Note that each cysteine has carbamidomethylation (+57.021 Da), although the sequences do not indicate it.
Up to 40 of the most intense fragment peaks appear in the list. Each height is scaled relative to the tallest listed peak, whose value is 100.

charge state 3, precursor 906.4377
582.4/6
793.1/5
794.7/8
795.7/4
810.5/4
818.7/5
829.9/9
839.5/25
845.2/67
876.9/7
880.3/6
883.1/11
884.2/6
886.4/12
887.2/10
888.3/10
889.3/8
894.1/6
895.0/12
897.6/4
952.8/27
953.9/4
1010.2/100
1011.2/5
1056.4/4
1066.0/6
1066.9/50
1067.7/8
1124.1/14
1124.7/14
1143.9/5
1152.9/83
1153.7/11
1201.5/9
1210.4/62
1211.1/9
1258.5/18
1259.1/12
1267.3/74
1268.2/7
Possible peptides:
1. ALNDGDIDMNAFQHFAFLDQYK(+8)K(+8) (0.99)
Matched intensity: 67%; Measured neutral mass: 2716.291 Da; Order not shown by the fragments: G5-D6, M9-N10, F12-F17, L18-D19, Q20-K23
Annotation: y(16)++ 1010.2, y(19)++ 1152.9, y(21)++ 1267.3, b(15)++ or y(21)+++ 845.2, y(20)++ 1210.4, y(17)++ 1066.9, y(15)++ 952.8, y(22)+++ 883.1, y(13)++ 829.9, y(12)++ 794.7, y(4) 582.4, y(6) 810.5

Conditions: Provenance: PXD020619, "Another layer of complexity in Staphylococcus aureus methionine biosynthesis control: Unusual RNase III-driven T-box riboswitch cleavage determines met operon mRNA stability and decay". Biological source: Staphylococcus aureus subsp. aureus str. Newman. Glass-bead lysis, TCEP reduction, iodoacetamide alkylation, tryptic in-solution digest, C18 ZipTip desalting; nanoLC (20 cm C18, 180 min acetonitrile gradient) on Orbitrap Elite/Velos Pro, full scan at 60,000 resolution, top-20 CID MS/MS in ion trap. Proteolysis: trypsin. Dissociation method: CID. Fragments were measured at unit resolution, so match them within 0.5 m/z.